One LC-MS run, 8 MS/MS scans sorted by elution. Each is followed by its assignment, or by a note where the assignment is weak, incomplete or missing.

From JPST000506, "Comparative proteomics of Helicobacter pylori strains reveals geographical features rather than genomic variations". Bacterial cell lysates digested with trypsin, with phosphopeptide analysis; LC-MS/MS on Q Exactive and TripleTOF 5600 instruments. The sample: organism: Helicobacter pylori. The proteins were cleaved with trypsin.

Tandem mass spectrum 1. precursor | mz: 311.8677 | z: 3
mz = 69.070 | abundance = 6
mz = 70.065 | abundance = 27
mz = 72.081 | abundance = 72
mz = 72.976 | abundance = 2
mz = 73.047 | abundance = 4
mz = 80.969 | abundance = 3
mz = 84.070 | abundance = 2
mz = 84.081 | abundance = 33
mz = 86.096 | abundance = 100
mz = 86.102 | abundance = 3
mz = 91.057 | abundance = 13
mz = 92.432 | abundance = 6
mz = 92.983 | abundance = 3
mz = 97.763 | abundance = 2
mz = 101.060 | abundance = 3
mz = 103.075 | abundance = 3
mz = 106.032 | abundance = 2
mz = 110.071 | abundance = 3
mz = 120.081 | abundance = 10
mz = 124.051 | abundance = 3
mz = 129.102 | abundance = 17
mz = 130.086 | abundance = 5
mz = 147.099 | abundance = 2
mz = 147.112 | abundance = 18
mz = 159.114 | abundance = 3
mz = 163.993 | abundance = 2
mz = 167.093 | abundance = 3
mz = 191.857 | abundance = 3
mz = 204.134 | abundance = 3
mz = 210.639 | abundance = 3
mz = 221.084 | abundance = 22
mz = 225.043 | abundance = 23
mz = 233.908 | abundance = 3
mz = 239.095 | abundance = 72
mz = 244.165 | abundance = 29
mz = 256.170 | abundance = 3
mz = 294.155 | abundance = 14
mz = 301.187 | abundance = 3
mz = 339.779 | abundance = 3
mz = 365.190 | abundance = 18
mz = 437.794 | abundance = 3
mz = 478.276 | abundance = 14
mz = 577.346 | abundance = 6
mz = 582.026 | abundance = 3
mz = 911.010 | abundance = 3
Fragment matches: imm(L/I) at 86.096; imm(V) at 72.081; imm(K-NH3) at 84.081; y2 at 244.165; imm(P) at 70.065; y1 at 147.112; b3 at 365.190; a1 at 129.102; b4 at 478.276; b2 at 294.155; b5 at 577.346; y1-NH3 at 130.086; imm(H) at 110.071
Proposed peptide: [Carbamidomethyl]-VHALVIPK
Reliability: 0.55
Lower-ranked matches: VH[Carbamidomethyl]ALVIPK (confidence 0.20)
The fragments leave the site open.

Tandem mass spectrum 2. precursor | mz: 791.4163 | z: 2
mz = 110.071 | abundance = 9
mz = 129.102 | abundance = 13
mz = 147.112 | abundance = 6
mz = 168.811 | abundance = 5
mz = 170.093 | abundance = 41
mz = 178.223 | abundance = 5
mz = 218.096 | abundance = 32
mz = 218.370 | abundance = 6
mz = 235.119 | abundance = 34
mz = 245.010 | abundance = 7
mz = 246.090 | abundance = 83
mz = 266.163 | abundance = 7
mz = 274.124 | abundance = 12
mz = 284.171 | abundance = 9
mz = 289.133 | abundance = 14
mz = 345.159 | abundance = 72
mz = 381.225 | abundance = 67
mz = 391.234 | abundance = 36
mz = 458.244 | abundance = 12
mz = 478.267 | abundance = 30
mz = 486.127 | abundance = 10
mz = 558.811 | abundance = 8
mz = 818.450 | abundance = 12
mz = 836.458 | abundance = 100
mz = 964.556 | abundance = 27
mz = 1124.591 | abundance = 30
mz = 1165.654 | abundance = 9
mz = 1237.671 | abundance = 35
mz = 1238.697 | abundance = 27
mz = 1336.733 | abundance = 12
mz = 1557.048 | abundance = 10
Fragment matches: y8 at 836.458; b2 at 246.090; b3 at 345.159; y3 at 381.225; y11 at 1237.671; int(PH) at 235.119; a2 at 218.096; y10 at 1124.591; y9 at 964.556; int(C[Carbamidomethyl]K) at 289.133; y1-H2O at 129.102; y8-H2O at 818.450; y12 at 1336.733; b4 at 458.244; int(LC[Carbamidomethyl]) at 274.124; y2 at 284.171; imm(H) at 110.071; y2-H2O at 266.163; y1 at 147.112
Proposed peptide: [Carbamidomethyl]-GMVLC[Carbamidomethyl]KPGSITPHK
Reliability: 0.70
Lower-ranked matches: GM[Carbamidomethyl]VLC[Carbamidomethyl]KPGSITPHK (confidence 0.05)
The fragments leave the site open.

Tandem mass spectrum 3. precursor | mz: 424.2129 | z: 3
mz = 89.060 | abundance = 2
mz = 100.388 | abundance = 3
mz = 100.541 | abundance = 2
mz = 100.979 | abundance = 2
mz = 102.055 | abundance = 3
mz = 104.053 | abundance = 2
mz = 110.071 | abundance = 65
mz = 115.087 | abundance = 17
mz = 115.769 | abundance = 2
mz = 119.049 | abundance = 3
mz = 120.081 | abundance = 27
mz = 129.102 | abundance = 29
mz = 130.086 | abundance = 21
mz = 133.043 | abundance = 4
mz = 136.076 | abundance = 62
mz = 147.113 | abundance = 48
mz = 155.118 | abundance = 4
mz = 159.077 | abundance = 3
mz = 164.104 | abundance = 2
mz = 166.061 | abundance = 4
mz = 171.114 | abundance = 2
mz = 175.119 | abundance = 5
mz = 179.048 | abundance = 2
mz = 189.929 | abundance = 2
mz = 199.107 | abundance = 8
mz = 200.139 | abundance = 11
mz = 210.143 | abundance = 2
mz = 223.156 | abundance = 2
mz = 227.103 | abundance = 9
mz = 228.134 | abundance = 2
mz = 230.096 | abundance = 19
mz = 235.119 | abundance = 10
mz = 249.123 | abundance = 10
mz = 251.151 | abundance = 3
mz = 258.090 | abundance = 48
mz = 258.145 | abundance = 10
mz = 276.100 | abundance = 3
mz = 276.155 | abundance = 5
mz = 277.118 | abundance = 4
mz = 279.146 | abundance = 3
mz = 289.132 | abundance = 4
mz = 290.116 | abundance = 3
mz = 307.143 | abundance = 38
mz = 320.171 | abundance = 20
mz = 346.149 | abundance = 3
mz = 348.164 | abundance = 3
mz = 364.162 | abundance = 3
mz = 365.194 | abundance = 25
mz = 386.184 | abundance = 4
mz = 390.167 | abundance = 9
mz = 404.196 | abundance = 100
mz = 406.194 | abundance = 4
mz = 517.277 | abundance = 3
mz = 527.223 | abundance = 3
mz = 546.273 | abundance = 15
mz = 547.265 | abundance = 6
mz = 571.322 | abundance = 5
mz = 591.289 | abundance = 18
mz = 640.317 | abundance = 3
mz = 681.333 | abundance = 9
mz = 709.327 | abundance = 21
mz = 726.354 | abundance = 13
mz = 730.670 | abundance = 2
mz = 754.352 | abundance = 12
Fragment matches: y3 at 404.196; imm(H) at 110.071; imm(Y) at 136.076; int(PC[Carbamidomethyl]) at 258.090; y1 at 147.113; y2 at 307.143; y1-H2O at 129.102; b3 at 365.194; y1-NH3 at 130.086; int(PC[Carbamidomethyl]-CO) at 230.096; b5 at 591.289; a6 at 726.354; b6 at 754.352; a2 at 200.139; int(HP) at 235.119; int(PE) at 227.103; int(PEY) at 390.167; int(PE-CO) at 199.107; y2-H2O at 289.132; y3-H2O at 386.184; imm(C(cam)) at 133.043; int(EYI) at 406.194; imm(E) at 102.055; int(IH) at 251.151; int(HPEY) at 527.223; int(HPE) at 364.162; y4 at 517.277; y2-NH3 at 290.116; int(HPE-H2O) at 346.149; b2 at 228.134; int(IH-CO) at 223.156
Proposed peptide: [Carbamidomethyl]-GIHPEYIPC[Carbamidomethyl]K
Reliability: 0.50
Lower-ranked matches: GIH[Carbamidomethyl]PEYIPC[Carbamidomethyl]K (confidence 0.20)
The fragments leave the site open.

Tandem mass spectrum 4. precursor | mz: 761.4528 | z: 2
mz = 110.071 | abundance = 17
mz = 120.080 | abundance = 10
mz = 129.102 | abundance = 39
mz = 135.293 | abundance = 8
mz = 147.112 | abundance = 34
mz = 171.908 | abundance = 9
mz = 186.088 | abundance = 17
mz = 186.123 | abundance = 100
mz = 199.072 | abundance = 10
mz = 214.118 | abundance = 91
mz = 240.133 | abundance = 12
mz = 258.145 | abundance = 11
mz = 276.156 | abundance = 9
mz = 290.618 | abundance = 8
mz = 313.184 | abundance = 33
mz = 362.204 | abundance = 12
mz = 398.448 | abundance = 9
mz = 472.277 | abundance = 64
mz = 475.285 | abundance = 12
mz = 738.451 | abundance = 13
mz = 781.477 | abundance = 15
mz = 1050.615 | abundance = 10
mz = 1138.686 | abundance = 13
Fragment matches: a2 at 186.123; b2 at 214.118; y4 at 472.277; y1-H2O at 129.102; y1 at 147.112; b3 at 313.184; y7 at 781.477; y10 at 1138.686; b7-H2O++ at 362.204; y2-H2O at 258.145; b10 at 1050.615; y2 at 276.156
Proposed peptide: [Carbamidomethyl]-GVVATQKPVIPVEK
Reliability: 0.70

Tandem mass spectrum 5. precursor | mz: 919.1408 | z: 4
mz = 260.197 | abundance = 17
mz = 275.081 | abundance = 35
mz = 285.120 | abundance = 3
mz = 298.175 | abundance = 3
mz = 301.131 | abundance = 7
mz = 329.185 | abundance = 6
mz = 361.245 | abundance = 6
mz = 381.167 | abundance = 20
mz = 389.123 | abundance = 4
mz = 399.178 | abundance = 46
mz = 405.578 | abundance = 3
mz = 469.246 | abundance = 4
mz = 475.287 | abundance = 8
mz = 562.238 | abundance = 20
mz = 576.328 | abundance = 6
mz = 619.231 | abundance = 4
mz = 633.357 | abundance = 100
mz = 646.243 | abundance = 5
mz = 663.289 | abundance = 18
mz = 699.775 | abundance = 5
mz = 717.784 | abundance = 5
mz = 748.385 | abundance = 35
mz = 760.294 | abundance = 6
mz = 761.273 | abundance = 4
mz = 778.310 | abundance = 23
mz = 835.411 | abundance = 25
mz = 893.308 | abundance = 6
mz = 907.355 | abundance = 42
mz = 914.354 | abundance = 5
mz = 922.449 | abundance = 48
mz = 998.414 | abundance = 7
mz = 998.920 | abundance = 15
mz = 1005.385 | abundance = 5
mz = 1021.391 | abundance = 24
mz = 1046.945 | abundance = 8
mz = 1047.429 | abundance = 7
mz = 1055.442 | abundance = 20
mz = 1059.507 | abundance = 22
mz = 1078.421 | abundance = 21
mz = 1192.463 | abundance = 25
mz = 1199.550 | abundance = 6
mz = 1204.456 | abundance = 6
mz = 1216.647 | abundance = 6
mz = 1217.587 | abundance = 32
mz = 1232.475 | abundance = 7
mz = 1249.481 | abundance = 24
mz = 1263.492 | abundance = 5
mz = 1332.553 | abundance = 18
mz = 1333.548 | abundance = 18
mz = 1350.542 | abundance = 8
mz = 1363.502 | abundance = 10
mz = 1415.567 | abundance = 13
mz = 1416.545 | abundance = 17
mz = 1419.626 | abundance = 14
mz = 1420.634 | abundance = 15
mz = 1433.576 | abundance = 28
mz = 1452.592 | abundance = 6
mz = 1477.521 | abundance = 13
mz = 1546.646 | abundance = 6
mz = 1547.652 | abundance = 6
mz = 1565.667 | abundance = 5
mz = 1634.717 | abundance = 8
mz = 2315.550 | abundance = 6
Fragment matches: y6 at 633.357; b3 at 399.178; b7 at 907.355; int(NC[Carbamidomethyl]) at 275.081; b13-H2O at 1433.576; b10 at 1192.463; b8 at 1021.391; b11 at 1249.481; b6 at 778.310; b9 at 1078.421; b3-H2O at 381.167; b4 at 562.238; b5 at 663.289; y2 at 260.197; b12 at 1350.542; y4 at 475.287; int(HY) at 301.131; b11-NH3 at 1232.475; y3 at 361.245; b14-NH3 at 1547.652; y12-NH3 at 1199.550; b6-H2O at 760.294; b14-H2O at 1546.646; y5 at 576.328; b13-NH3++ at 717.784; int(NC[Carbamidomethyl]GG) at 389.123
Proposed peptide: NFHYTDENGNGTTINC[Carbamidomethyl]GGSTNSDGTHSSNGTNTLK picked at isotope +1
Reliability: 0.90
Molecular formula: C146H222N48O62S; Theoretical neutral mass: 3671.5415 Da; Intensity explained: 54%; Bonds covered: 15 of 34; Residues whose order the peaks leave open: N1-H3, T13-N29, L34-K35

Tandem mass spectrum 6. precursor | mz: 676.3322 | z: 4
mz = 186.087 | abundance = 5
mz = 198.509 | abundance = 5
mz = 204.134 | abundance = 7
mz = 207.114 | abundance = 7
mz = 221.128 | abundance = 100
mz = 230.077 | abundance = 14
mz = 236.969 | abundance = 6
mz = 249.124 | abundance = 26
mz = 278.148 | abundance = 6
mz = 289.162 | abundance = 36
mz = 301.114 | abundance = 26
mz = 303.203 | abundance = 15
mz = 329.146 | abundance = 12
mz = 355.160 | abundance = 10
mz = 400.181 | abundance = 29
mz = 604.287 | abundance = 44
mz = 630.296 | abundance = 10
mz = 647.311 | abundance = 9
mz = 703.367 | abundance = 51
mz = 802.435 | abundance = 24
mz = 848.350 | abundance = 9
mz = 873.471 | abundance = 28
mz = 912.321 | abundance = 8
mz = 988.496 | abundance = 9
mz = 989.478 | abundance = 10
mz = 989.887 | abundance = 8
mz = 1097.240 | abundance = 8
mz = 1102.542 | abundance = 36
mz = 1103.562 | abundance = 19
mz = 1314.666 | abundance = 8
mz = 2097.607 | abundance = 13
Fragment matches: y2 at 289.162; b4 at 400.181; b3 at 329.146; y5 at 647.311; y11 at 1314.666
Proposed peptide: VDNAVASFDPDQKPIVDKDDKDNR picked at isotope +1
Reliability: 0.60

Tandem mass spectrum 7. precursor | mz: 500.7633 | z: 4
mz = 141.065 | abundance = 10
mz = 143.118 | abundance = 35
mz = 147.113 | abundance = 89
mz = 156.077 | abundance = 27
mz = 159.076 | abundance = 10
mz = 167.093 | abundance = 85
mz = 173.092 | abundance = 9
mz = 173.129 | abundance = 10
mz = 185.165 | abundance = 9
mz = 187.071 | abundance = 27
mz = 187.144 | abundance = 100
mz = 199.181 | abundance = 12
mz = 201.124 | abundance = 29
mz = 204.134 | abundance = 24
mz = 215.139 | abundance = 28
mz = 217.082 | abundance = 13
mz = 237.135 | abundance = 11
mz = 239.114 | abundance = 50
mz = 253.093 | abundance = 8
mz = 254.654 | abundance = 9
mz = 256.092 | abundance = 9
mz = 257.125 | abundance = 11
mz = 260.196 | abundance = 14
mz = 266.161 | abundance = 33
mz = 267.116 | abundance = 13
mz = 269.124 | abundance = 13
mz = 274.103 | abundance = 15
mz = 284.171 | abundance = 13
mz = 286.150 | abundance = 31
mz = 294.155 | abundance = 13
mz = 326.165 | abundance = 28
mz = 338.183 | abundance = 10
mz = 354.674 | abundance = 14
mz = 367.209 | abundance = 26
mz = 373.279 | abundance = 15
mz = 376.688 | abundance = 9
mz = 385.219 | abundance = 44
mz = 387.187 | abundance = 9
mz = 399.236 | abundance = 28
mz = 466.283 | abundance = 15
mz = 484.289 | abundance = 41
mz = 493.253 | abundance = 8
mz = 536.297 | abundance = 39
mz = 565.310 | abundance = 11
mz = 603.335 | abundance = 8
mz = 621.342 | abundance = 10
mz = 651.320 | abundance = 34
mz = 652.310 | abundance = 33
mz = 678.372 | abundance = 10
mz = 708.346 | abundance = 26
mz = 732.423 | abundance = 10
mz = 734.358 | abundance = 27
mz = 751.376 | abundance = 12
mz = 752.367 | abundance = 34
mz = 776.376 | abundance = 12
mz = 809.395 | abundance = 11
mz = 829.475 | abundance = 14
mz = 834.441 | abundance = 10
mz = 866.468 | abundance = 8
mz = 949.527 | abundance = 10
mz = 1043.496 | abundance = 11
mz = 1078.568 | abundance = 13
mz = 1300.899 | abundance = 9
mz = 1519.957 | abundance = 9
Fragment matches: y1 at 147.113; y3 at 385.219; y4 at 484.289; b4 at 536.297; b5 at 651.320; b6 at 752.367; y2-H2O at 266.161; b2 at 286.150; b3 at 399.236; b5++ at 326.165; b6-H2O at 734.358; y3-H2O at 367.209; int(GES) at 274.103; y4-H2O at 466.283; b2-NH3 at 269.124; y2 at 284.171; y9 at 1078.568; int(VTH) at 338.183; y8 at 949.527; y5 at 678.372; int(DTIG) at 387.187; b6++ at 376.688; int(GES-H2O) at 256.092
Proposed peptide: ERLHDTIGESLAH[Carbamidomethyl]VTHK
Reliability: 0.50
Lower-ranked matches: ERLHDTIGE[Carbamidomethyl]SLAHVTHK (confidence 0.05)
The fragments leave the site open.

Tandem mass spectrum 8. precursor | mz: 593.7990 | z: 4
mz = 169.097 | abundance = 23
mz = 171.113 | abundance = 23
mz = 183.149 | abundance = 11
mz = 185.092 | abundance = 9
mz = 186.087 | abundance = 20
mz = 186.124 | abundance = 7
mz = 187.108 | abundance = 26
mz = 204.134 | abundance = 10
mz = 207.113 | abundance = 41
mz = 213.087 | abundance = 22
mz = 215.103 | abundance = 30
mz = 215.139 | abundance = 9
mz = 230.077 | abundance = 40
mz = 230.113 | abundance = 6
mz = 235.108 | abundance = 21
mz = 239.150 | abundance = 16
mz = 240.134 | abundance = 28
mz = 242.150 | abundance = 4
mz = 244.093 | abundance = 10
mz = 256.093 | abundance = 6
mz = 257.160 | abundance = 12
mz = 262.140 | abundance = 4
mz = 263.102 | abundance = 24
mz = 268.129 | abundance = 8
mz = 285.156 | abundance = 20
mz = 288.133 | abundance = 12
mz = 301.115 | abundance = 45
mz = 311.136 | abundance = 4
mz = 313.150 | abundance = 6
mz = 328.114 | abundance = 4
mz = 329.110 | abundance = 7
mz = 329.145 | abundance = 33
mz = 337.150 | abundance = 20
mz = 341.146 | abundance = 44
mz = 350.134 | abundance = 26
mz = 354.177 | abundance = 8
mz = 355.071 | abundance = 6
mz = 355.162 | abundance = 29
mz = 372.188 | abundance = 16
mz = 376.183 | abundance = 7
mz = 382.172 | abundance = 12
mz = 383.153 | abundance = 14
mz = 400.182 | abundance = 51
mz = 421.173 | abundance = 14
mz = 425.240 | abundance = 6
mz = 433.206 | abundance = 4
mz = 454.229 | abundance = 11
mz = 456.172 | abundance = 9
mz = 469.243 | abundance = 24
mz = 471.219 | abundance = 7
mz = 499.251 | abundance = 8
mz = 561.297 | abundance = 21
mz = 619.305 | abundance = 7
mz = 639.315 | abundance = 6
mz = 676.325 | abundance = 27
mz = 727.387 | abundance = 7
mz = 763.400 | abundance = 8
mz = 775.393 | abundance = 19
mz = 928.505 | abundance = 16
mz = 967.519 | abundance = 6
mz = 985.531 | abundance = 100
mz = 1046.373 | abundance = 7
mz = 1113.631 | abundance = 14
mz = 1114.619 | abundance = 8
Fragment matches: y8 at 985.531; b4 at 400.182; int(DNA) at 301.115; int(PDQ) at 341.146; b3 at 329.145; b2 at 215.103; y5 at 676.325; a2 at 187.108; int(SFD) at 350.134; int(PDQK) at 469.243; y4 at 561.297; int(NAV) at 285.156; y6 at 775.393; a4 at 372.188; int(ASFD) at 421.173; b4-NH3 at 383.153; y9 at 1113.631; b4-H2O at 382.172; int(DPDQ) at 456.172; b5 at 499.251; y3 at 376.183; y12++ at 727.387; b7-H2O at 639.315; y8-H2O at 967.519; int(PIVD) at 425.240; b3-H2O at 311.136; y2 at 262.140; int(AVA) at 242.150; int(DPD) at 328.114
Proposed peptide: VDNAVASFDPDQKPIVDK[Carbamidomethyl]NDK
Reliability: 0.55
Lower-ranked matches: VDNAVASFDPDQKPIVDKNDK[Carbamidomethyl] (confidence 0.15)
The fragments leave the site open.